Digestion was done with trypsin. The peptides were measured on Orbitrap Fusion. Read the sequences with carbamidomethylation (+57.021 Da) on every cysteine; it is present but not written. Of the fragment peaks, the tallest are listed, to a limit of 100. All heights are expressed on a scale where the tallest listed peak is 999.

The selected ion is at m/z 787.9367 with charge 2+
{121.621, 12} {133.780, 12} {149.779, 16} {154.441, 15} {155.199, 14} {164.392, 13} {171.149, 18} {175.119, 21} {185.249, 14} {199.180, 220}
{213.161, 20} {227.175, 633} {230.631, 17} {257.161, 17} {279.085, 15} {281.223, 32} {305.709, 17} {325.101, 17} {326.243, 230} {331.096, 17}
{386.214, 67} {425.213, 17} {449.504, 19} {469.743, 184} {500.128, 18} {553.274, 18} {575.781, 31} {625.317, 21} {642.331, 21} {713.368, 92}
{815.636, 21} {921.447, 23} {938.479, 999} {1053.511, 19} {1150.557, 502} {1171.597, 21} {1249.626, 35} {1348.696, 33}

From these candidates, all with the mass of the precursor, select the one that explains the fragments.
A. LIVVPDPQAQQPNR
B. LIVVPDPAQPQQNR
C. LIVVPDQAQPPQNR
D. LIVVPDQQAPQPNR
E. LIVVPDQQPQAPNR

Answer: A
Match counts for b and y ions: 14 for A, 12 for B, 11 for C, 12 for D and 12 for E.

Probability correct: 0.99
Matched peaks: y1 (175.119), a2 (199.180), int. IV (213.161), b2 (227.175), b3 (326.243), y3 (386.214), int. PQAQ (425.213), y8^2 (469.743), int. PQAQQ (553.274), y10^2 (575.781), y11^2 (625.317), y5 (642.331), y6 (713.368), y8-NH3 (921.447), y8 (938.479), y9 (1053.511), y10 (1150.557), y11 (1249.626), y12 (1348.696)